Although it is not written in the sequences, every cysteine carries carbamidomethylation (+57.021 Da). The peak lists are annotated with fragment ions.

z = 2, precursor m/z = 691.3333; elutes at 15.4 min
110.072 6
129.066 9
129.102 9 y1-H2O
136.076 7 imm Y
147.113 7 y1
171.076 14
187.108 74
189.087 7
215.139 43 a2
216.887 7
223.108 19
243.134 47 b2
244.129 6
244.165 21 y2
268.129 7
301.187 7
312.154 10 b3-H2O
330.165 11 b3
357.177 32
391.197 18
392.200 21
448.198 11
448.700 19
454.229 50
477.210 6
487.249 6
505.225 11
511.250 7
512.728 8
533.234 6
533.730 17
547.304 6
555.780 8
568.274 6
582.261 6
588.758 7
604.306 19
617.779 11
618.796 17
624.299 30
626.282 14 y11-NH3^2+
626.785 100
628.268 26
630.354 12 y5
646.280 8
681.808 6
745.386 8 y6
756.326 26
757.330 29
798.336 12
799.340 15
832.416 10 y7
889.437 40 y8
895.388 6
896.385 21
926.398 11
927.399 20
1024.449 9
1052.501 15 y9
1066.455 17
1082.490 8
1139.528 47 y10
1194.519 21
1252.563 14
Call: IESYGSDSGK[GG]PK [99%]
Theoretical neutral mass: 1380.6521 Da
Bonds covered: 8 of 11
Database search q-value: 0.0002
Precursor neutral mass: 1380.652 Da
Residues whose order the peaks leave open: I1-E2, S8-K10

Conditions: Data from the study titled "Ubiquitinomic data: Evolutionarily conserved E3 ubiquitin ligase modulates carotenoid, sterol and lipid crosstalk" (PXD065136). Sample: Phaffia rhodozyma. Experimental condition: strain: CBS 6938; genotype: wild type; material: cells; time: 12 h culture; extract: K-ε-GG ubiquitin remnant peptide enrichment. Proteins were subjected to digestion with trypsin. Instrument and fragmentation method: Q Exactive HF-X, HCD.